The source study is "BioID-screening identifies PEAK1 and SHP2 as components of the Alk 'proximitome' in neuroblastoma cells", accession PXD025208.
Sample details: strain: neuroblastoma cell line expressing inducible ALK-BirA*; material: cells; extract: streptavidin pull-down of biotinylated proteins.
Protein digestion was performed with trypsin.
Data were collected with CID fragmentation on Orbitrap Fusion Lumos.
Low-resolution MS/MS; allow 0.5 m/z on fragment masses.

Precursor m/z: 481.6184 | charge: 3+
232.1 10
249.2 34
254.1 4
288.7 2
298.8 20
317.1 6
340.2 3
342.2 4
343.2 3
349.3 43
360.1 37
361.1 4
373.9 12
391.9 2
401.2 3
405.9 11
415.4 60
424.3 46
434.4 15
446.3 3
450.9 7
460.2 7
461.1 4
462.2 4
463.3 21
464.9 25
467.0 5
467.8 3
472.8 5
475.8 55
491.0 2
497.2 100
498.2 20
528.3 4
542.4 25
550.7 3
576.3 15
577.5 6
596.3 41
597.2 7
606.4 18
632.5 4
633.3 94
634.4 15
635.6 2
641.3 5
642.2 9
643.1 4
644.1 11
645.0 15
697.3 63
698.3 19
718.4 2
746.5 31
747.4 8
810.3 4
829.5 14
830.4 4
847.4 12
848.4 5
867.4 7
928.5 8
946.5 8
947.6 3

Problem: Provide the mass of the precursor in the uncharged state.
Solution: From (m/z − 1.00728) × 3 we get 1441.833 Da.

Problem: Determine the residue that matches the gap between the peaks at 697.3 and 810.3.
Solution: They sit 113.0 apart, and that matches leucine or isoleucine (L/I) (residue mass 113.1).

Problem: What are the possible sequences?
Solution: (tmtpro)-SALGITVHQGR
Confidence: 99%

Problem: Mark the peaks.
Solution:
232.1,y2
249.2,y4 2+
298.8,y5 2+
342.2,y3-H2O
349.3,y6 2+
360.1,y3
361.1,y3 iso1
373.9,b5 2+
405.9,y7 2+
415.4,b6-H2O 2+
424.3,b6 2+
434.4,y8 2+
463.3,b2
464.9,b7-H2O 2+
475.8,prec-H2O 3+
497.2,y4
498.2,y4 iso1
542.4,b8 2+
576.3,b3
596.3,y5
597.2,y5 iso1
606.4,b9 2+
633.3,b4
634.4,b4 iso1
697.3,y6
698.3,y6 iso1
746.5,b5
747.4,b5 iso1
810.3,y7
829.5,b6-H2O
830.4,b6-H2O iso1
847.4,b6
848.4,b6 iso1
867.4,y8
928.5,b7-H2O
946.5,b7
947.6,b7 iso1